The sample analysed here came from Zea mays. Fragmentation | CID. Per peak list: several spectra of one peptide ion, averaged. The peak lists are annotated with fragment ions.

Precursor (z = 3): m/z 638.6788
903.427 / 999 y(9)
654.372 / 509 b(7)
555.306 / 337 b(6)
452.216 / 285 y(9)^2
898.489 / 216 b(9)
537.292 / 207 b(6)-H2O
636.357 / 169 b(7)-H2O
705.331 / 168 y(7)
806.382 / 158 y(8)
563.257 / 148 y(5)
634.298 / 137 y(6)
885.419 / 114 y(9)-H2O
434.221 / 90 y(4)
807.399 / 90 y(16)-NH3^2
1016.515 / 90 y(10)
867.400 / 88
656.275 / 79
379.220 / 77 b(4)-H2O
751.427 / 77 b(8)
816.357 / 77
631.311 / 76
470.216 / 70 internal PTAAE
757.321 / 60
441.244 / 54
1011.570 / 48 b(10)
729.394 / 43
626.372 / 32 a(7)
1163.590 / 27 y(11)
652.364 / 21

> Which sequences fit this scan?
- PVSISAVPFLPTAAEGETK, very strong, 99%

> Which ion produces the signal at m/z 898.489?
What appears at m/z 898.489 is b(9), namely the first 9 residues (PVSISAVPF), charge 1+.

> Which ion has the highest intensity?
The signal at m/z 903.427 is annotated y(9): the last 9 residues (PTAAEGETK), charge 1+.